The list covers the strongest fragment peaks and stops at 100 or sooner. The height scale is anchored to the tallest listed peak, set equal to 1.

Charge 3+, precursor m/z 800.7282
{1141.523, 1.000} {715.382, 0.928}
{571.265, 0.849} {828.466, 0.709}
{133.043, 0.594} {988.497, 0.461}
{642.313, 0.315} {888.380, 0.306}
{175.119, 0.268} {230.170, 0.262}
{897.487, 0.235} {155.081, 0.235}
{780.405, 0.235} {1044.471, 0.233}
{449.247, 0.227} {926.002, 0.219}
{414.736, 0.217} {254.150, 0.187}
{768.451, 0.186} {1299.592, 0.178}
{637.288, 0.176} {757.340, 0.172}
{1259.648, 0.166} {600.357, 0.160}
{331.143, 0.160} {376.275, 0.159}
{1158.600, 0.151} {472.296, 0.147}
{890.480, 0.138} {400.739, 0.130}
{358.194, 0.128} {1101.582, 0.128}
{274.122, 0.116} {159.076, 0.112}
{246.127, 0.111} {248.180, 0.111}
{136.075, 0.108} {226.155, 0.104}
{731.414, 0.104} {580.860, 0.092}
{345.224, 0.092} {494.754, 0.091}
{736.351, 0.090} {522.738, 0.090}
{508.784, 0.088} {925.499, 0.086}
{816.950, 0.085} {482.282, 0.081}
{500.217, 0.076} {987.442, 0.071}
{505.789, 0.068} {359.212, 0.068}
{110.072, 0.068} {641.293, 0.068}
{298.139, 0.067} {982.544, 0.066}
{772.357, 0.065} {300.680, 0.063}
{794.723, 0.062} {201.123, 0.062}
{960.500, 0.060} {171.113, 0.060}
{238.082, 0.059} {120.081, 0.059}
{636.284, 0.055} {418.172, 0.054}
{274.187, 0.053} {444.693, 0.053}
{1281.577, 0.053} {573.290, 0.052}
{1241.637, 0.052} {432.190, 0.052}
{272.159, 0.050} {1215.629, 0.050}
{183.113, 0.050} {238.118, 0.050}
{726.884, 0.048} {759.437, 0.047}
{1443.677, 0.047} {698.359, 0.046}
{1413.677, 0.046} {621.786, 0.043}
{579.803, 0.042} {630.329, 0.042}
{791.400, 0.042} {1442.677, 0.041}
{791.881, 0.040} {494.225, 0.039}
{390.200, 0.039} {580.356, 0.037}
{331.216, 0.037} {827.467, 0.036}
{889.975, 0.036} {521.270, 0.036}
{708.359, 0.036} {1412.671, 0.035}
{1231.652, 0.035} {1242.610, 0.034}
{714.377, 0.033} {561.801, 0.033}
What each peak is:
* 110.072 = Imm-H
* 133.043 = Imm-C(cam)
* 155.081 = int(PG)
* 159.076 = int(GT)
* 171.113 = int(LG)
* 175.119 = y1+
* 230.170 = intact tag
* 246.127 = int(IC(+57.02)-CO)
* 254.150 = int(PGV)
* 272.159 = int(LGT)
* 274.122 = int(IC(+57.02))
* 274.187 = y2+
* 331.143 = int(C(+57.02)LG)
* 331.216 = a1+
* 345.224 = y3+
* 359.212 = b1+
* 432.190 = int(C(+57.02)LGT)
* 444.693 = y7++
* 472.296 = b2+
* 482.282 = y4+
* 494.225 = y8++
* 500.217 = int(PGVMD)
* 522.738 = y9++
* 571.265 = y10++
* 600.357 = b3+
* 621.786 = y11++
* 641.293 = y12-H2O++
* 642.313 = y5+
* 698.359 = b4-NH3+
* 715.382 = b4+
* 757.340 = y6+
* 794.723 = prec-H2O+++
* 828.466 = b5+
* 888.380 = y7+
* 960.500 = a6+
* 987.442 = y8+
* 988.497 = b6+
* 1044.471 = y9+
* 1101.582 = b7+
* 1141.523 = y10+
* 1158.600 = b8+
* 1231.652 = a9+
* 1241.637 = b9-H2O+
* 1259.648 = b9+
* 1281.577 = y12-H2O+
* 1299.592 = y12+
* 1412.671 = y13+
* 1413.677 = y13+ isotope
Candidate: (+229.16)-EIQDIC(+57.02)LGTPGVMDC(+57.02)HAVR
Match probability: 0.99
Modified residues: a TMT 6/10/11-plex tag on the N-terminus, carbamidomethylation on C6 and carbamidomethylation on C15
Formula: C97[13C]4H167N28[15N]O32S3
Monoisotopic mass: 2399.1599 Da
Precursor mass error: +1.2 ppm
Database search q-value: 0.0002
Source protein: Cation transporter (E8L03_08380, A0ABX6NF75)
Residues: 228-246
Protein's organism: Oceanidesulfovibrio marinus
Measured neutral mass: 2399.163 Da

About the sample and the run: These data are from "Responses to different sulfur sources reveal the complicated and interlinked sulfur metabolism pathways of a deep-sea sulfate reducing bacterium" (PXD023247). The analysed material came from Oceanidesulfovibrio marinus. Sample conditions: run type: fraction series; strain: CS1; material: cells. Enzyme: trypsin. Data were collected with HCD fragmentation on Q Exactive Plus.